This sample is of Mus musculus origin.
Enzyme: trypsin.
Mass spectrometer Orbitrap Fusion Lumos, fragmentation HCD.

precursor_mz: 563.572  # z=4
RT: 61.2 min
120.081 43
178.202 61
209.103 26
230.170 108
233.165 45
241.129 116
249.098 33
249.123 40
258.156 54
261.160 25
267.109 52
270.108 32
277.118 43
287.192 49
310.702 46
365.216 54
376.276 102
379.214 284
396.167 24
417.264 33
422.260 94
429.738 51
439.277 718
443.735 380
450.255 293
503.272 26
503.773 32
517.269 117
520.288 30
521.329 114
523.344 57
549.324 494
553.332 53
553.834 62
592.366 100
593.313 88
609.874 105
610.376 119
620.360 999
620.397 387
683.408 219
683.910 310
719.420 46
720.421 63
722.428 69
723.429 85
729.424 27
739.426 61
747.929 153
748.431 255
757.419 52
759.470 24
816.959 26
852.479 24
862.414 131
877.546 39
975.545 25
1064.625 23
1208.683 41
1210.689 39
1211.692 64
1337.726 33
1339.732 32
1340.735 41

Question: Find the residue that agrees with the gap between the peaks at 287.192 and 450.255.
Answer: The match is tyrosine (Y): gap 163.063, residue mass 163.063.

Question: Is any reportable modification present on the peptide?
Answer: Reportable modification: yes; a TMT 6/10/11-plex tag on the N-terminus and a TMT 6/10/11-plex tag on K15.

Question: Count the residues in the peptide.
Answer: 15 residues in total.

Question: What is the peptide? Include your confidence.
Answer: [+229.1629]-GYVAHEFILDTRPFK[+229.1629], confident, 99%

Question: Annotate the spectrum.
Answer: [(620.360, "b4"), (439.277, "y5^2"), (549.324, "b3"), (620.397, "y3"), (443.735, "b6^2"), (683.910, "y9^2 isotope"), (450.255, "b2"), (379.214, "b5^2"), (748.431, "y10^2 isotope"), (683.408, "y9^2"), (747.929, "y10^2"), (610.376, "y8^2 isotope"), (517.269, "b7^2"), (521.329, "a3"), (230.170, "tag ion"), (609.874, "y8^2"), (376.276, "y1"), (592.366, "a4"), (422.260, "a2"), (553.834, "y7^2 isotope"), (523.344, "y2"), (258.156, "TR internal"), (553.332, "y7^2"), (757.419, "b5"), (267.109, "HE internal"), (287.192, "b1"), (310.702, "y3^2"), (233.165, "FI-28 internal"), (120.081, "immonium F"), (277.118, "EF internal"), (249.123, "EF-28 internal"), (877.546, "y5"), (249.098, "HE-18 internal"), (729.424, "a5"), (209.103, "AH internal"), (261.160, "FI internal"), (975.545, "y6-17"), (759.470, "y4-17")]

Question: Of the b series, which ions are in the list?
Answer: b1, b2, b3, b4, b5, b6 and b7.